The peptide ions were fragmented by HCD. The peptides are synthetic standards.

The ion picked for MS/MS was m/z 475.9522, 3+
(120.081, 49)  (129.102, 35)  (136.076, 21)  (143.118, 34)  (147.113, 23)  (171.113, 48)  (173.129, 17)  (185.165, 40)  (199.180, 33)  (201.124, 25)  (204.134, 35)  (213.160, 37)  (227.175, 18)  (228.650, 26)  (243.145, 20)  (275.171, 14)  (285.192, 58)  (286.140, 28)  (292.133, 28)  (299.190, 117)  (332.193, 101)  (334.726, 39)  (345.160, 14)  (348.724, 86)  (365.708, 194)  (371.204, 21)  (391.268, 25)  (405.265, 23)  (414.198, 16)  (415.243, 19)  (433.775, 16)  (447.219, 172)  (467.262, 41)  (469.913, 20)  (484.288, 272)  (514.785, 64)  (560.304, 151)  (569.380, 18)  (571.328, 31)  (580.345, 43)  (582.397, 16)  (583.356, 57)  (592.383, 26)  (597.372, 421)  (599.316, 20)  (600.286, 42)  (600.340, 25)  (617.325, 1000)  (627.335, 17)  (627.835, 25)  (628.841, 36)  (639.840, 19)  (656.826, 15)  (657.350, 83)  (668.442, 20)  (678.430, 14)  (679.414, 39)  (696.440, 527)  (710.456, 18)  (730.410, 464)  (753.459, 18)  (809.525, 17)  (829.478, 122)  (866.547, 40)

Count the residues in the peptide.
The peptide has 14 residues.

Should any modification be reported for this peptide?
No, none.

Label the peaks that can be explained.
147.113,y1+
204.134,y2+
275.171,y3+
332.193,y4+
447.219,y5+
560.304,y6+
617.325,y7+
730.410,y8+
365.708,y8++
829.478,y9+
415.243,y9++
243.145,b2+
371.204,b3+
484.288,b4+
597.372,b5+
299.190,b5++
696.440,b6+
348.724,b6++
809.525,b7+
405.265,b7++
866.547,b8+
433.775,b8++
129.102,y1-H2O+
599.316,y7-H2O+
583.356,y12-H2O++
467.262,b4-NH3+
580.345,b5-NH3+
678.430,b6-H2O+
679.414,b6-NH3+
569.380,a5+
668.442,a6+
143.118,internal LG-CO
171.113,internal LG
185.165,internal LV-CO
199.180,internal IL-CO
213.160,internal LV
227.175,internal IL
286.140,internal GLD

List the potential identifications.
{"NKQILVLGLDGAGK": "very high"}